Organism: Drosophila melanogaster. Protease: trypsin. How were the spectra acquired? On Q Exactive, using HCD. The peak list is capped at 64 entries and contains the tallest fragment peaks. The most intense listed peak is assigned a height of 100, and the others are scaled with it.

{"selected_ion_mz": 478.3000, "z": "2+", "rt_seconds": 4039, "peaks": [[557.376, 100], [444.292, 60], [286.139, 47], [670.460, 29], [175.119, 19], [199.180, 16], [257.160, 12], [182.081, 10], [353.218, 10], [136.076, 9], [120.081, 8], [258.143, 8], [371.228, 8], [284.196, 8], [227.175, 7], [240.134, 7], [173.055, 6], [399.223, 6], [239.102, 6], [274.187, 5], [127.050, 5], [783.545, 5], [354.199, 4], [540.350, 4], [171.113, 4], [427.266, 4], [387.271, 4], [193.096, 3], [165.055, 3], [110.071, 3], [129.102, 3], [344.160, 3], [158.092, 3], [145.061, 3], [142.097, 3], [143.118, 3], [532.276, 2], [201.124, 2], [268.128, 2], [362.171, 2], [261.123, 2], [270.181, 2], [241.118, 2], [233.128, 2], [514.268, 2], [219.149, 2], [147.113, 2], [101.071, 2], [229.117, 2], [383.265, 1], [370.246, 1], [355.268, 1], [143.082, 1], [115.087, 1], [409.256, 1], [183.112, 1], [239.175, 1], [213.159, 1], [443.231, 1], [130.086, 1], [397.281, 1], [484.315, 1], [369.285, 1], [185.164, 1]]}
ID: GDLILGIVR (confident, 99%)
Formula: C43H78N12O12
Calculated monoisotopic mass: 954.5862 Da
Share of listed intensity explained: 78%
Bonds covered: 7 of 8
Peaks accounted for:
143.118	LG-CO internal
145.061	a2
158.092	y1-NH3
171.113	LG internal
173.055	b2
175.119	y1
185.164	IV-CO internal
199.180	LI-CO internal
201.124	DL-CO internal
213.159	IV internal
227.175	LI internal
229.117	DL internal
257.160	y2-NH3
258.143	a3
268.128	b3-H2O
270.181	GIV internal
274.187	y2
284.196	ILG internal
286.139	b3
370.246	y3-NH3
371.228	a4
383.265	LGIV internal
387.271	y3
397.281	LILG internal
399.223	b4
427.266	y4-NH3
444.292	y4
540.350	y5-NH3
557.376	y5
670.460	y6
783.545	y7